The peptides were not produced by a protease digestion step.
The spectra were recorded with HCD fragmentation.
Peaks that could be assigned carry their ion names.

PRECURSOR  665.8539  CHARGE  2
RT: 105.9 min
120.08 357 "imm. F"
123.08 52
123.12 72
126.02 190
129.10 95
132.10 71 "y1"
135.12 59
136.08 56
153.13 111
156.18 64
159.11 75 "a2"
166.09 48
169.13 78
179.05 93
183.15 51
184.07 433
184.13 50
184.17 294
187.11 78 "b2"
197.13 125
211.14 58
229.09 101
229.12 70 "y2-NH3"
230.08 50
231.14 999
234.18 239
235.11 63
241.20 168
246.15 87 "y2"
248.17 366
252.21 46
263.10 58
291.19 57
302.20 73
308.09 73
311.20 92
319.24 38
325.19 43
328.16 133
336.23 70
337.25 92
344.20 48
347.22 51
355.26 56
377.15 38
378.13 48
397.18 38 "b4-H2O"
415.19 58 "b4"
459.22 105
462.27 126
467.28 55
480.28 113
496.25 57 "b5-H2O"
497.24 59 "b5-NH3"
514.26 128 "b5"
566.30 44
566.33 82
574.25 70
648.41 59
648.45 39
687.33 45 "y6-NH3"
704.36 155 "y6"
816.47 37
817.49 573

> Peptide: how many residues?
Residues: 12.

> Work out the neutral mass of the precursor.
With 1.00728 as the proton mass, (m/z − 1.00728) × 2 = 1329.693 Da.

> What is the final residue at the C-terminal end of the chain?
L/I (leucine or isoleucine).

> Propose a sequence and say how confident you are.
* SVNNVLPVFDNL (prob. 99%)

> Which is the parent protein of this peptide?
Cathepsin D (Ctsd, P18242), residues 205 to 216 (shared; other genes: 1).

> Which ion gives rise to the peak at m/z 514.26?
The annotation at m/z 514.26 is b5, which stands for the first 5 residues (SVNNV), charge 1+.

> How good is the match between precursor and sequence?
Calculated m/z 665.8537 implies an error of +0.3 ppm.

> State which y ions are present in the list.
y1, y2 and y6.